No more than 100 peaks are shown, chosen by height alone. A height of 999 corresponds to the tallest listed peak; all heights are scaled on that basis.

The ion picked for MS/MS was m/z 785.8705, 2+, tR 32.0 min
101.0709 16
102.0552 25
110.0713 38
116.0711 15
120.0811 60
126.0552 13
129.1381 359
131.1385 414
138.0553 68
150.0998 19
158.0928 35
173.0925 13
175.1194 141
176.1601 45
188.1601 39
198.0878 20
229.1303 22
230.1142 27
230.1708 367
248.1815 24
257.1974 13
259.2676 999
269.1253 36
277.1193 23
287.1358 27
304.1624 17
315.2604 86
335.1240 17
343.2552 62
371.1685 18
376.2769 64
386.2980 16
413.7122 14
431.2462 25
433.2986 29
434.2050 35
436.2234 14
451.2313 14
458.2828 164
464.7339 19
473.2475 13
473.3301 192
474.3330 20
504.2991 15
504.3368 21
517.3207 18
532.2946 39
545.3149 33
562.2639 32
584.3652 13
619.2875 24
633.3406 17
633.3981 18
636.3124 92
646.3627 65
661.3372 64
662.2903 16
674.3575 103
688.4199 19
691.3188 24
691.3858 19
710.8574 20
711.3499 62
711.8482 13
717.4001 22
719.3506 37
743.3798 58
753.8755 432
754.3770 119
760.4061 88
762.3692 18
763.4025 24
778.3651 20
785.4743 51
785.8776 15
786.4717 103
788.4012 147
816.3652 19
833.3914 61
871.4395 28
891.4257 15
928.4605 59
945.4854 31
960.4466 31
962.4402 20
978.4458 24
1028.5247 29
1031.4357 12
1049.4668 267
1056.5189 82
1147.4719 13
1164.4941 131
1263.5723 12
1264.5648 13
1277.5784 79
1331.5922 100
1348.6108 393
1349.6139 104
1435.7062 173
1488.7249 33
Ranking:
- (tmt)-IN(deam)SENM(ox)GQFER | near certain
Chemical formula: C62[13C]4H104N17[15N]O24S | Calculated mass: 1569.7296 Da | Backbone bonds with an ion: 9 of 10 | Source protein: Iron-sulfur cluster assembly protein SufB (sufB, O32162) | Residues: 204-214 | Protein's organism: Bacillus subtilis | Precursor neutral mass: 1569.726 Da | Order not fixed by the main ion series: G7-Q8
Labelled peaks:
175.1194 → y1
304.1624 → y2
451.2313 → y3
636.3124 → y5
343.2552 → b1
458.2828 → b2
545.3149 → b3
674.3575 → b4
788.4012 → b5
158.0928 → y1-NH3
287.1358 → y2-NH3
434.2050 → y3-NH3
562.2639 → y4-NH3
619.2875 → y5-NH3
719.3506 → y6-CH4SO
833.3914 → y7-CH4SO
962.4402 → y8-CH4SO
1049.4668 → y9-CH4SO
1164.4941 → y10-CH4SO
871.4395 → b6-CH4SO
928.4605 → b7-CH4SO
1056.5189 → b8-CH4SO
315.2604 → a1
517.3207 → a3
646.3627 → a4
760.4061 → a5
753.8755 → precursor-CH4SO++
785.8776 → precursor++
101.0709 → imm. Q
102.0552 → imm. E
120.0811 → imm. F
230.1708 → intact tag
129.1381 → reporter ion
131.1385 → reporter ion
754.3770 → precursor-CH4SO++ isotope

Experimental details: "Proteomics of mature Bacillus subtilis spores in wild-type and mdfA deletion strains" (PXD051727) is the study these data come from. The origin of the sample is Bacillus subtilis PY79. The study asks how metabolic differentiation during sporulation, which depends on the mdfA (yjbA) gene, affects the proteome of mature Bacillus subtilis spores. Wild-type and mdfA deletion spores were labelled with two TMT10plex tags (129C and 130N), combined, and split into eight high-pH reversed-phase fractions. Digested with trypsin. What were the spectra measured on? Orbitrap Fusion.